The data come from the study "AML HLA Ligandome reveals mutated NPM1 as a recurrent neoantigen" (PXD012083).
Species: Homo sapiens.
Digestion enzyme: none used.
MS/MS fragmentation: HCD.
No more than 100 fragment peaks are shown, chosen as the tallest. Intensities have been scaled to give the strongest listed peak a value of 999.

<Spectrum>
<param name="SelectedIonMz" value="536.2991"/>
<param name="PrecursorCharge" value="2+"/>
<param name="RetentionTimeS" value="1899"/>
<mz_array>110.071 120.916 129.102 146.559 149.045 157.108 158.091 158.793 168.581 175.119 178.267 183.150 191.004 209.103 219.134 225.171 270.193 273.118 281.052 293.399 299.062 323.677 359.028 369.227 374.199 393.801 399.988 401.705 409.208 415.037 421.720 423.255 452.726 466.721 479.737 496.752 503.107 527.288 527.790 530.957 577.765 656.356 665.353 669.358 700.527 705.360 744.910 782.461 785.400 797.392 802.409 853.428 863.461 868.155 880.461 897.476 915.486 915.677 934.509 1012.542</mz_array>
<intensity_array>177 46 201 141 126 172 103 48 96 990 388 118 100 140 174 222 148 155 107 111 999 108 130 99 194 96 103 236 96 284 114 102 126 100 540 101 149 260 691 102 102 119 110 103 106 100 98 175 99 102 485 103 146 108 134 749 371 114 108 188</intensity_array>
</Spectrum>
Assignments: 175.119: y1 | 705.360: y6 | 802.409: y7 | 401.705: y7^2 | 915.486: y8 | 270.193: b2 | 669.358: b6 | 782.461: b7 | 897.476: b8 | 157.108: y1-18 | 158.091: y1-17 | 273.118: y2-17 | 880.461: b8-17 | 527.288: precursor-18^2 | 527.790: precursor-17^2
Matches: {"RLPSNTLDR": "99%"}
Modifications: none; Mass error: +0.4 ppm; Explained intensity: 41%; Protein's organism: Homo sapiens